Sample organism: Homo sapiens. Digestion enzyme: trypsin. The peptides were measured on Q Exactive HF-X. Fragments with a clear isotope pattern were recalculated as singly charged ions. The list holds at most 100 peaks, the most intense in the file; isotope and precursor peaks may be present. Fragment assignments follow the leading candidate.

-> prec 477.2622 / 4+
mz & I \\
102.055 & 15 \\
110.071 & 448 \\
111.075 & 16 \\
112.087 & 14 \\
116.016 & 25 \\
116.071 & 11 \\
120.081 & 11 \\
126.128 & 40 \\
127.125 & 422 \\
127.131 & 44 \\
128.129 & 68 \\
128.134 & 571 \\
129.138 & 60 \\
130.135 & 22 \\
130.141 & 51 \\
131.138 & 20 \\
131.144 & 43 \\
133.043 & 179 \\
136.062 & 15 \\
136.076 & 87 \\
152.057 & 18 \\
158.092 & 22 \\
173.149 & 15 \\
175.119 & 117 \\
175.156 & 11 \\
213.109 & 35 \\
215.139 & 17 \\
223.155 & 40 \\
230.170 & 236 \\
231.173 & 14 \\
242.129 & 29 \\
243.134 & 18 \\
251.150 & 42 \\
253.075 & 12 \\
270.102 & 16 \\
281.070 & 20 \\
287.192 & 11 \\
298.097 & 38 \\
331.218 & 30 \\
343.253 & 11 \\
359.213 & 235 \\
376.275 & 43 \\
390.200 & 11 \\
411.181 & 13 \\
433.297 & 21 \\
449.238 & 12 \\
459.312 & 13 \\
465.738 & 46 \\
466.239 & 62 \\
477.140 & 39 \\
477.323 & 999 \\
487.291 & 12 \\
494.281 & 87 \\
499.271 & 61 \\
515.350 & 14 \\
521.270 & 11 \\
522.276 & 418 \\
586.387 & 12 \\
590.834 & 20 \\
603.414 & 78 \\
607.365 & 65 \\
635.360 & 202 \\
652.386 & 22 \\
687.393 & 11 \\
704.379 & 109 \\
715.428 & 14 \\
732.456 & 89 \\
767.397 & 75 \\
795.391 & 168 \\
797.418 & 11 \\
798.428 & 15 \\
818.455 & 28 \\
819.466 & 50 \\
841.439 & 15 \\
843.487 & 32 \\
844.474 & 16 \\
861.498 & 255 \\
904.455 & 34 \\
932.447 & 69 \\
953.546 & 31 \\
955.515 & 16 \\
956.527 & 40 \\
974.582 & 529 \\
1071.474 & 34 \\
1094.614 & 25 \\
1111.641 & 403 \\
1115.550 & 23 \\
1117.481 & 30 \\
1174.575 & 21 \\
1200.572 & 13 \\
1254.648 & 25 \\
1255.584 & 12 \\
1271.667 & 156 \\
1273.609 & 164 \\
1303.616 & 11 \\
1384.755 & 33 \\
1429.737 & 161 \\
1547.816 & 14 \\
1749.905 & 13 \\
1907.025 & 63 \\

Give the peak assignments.
128.134 (tag reporter), 974.582 (y(6)), 110.071 (Imm-H), 127.125 (tag reporter), 522.276 (b(2)), 1111.641 (y(7)), 861.498 (y(5)), 230.170 (whole tag), 359.213 (b(1)), 635.360 (b(3)), 133.043 (Imm-C(cam)), 795.391 (b(4)), 1271.667 (y(8)), 175.119 (y(1)), 732.456 (y(4)), 494.281 (a(2)), 136.076 (Imm-Y), 603.414 (y(3)), 767.397 (a(4)), 932.447 (b(5)), 128.129 (tag reporter), 607.365 (a(3)), 129.138 (tag reporter), 130.141 (tag reporter), 127.131 (tag reporter), 131.144 (tag reporter), 251.150 (int HL), 223.155 (int HL-CO), 126.128 (tag reporter), 298.097 (int C[Carbamidomethyl]H), 904.455 (a(5)), 1384.755 (y(9)), 843.487 (y(5)-H2O), 331.218 (a(1)), 1254.648 (y(8)-NH3), 1094.614 (y(7)-NH3), 130.135 (tag reporter), 158.092 (y(1)-NH3), 1174.575 (b(7)), 131.138 (tag reporter), 243.134 (int LE), 215.139 (int LE-CO), 844.474 (y(5)-NH3), 111.075 (Imm-H iso1), 270.102 (int C[Carbamidomethyl]H-CO), 102.055 (Imm-E), 112.087 (Imm-R-NH3), 231.173 (whole tag iso1), 1547.816 (y(10)), 515.350 (y(2)-NH3), 715.428 (y(4)-NH3), 411.181 (int LC[Carbamidomethyl]H), 586.387 (y(3)-NH3), 1303.616 (b(8))

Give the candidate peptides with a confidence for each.
[TMT6plex]-EYLC[Carbamidomethyl]HLEEAK[TMT6plex]R, 0.99